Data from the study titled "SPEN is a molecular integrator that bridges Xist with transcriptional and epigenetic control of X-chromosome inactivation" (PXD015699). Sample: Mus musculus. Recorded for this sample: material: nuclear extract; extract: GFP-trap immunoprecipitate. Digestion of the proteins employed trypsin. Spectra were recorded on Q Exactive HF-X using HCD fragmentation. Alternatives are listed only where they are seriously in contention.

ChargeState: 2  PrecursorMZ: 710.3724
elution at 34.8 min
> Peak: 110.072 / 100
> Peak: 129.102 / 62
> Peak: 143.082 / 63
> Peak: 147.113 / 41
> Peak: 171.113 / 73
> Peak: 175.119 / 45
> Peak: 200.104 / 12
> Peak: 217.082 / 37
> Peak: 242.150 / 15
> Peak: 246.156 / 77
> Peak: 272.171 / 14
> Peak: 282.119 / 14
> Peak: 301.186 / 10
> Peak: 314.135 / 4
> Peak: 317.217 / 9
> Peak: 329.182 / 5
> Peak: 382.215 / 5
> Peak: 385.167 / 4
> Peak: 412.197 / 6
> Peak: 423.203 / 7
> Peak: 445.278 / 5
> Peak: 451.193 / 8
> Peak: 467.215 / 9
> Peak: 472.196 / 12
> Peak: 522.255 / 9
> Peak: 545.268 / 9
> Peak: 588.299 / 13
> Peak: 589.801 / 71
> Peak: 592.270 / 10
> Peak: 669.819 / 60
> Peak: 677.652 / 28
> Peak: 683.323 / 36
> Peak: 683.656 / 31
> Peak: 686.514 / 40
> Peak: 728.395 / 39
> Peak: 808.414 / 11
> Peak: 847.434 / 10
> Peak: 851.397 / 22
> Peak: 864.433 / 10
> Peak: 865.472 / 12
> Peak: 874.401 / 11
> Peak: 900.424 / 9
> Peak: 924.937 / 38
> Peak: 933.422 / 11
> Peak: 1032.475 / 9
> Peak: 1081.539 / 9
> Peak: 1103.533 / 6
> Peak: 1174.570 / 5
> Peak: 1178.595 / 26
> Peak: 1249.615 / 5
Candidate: VAAPSEHPWQAVK
Estimated probability: 99%
Alternative assignments: none close
PTMs: none
Precursor mass error: -0.3 ppm
From protein: Histone-lysine N-methyltransferase, H3 lysine-36 specific (Nsd1, O88491)
Position in protein: 2417-2429
Species: Mus musculus
Precursor neutral mass: 1418.730 Da
Fragment matches: y1 +K (147.11); y3 +AV (317.22); y4 +Q (445.28); y7 +HPW (865.47); y9 +SE (1081.54); y10 +P (1178.60); y10++ (589.80); y11 +A (1249.62); b2 +VA (171.11); b3 +A (242.15); b10 (1103.53); b11 +A (1174.57); y1-H2O (129.10); int(PSE) (314.14); int(PWQ) (412.20); int(PSEH) (451.19); imm. H (110.07)